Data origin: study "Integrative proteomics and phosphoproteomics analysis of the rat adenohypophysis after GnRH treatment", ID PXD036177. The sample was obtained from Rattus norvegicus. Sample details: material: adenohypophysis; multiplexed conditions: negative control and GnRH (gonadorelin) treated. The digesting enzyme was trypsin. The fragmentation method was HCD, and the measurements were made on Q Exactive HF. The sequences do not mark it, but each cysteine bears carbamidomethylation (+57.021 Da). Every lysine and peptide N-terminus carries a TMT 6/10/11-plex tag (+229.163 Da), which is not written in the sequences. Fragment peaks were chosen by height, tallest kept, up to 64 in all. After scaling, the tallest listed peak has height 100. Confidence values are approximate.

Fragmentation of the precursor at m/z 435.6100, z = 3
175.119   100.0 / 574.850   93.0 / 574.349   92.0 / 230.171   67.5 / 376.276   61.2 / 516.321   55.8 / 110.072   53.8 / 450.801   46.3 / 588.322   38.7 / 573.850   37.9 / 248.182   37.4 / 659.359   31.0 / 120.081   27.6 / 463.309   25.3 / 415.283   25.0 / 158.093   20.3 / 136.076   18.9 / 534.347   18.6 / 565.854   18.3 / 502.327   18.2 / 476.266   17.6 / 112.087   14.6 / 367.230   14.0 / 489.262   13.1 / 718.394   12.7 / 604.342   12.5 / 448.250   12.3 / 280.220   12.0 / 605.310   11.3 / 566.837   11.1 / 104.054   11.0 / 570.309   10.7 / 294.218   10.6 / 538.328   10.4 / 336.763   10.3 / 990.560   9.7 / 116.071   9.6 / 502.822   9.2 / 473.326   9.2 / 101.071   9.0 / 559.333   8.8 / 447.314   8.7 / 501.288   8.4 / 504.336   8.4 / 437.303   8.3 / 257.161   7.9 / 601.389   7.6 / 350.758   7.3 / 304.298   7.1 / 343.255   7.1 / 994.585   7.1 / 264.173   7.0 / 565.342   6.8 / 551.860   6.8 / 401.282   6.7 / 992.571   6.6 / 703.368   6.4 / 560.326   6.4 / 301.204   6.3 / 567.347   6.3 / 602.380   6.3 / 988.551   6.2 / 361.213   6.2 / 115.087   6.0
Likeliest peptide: KIEAMVR 0.99
Chemical formula: C52[13C]8H107N13[15N]2O14S
Theoretical neutral mass: 1303.8052 Da
Mass error: +2.3 ppm
Share of listed intensity explained: 33%
Cleavages seen: 6 of 6
Source protein: WD repeat-containing protein 19 (Wdr19, F1LV01)
Residues: 1233-1239
Measured neutral mass: 1303.808 Da
Order taken from the database: none
Fragment assignments: 104.054 (Imm-M), 112.087 (Imm-R-NH3), 158.093 (y1-NH3), 175.119 (y1), 230.171 (intact tag), 257.161 (y2-NH3), 294.218 (b1^2+), 350.758 (b2^2+), 415.283 (b3^2+), 450.801 (b4^2+), 476.266 (y4), 516.321 (b5^2+), 565.854 (b6^2+), 605.310 (y5), 718.394 (y6)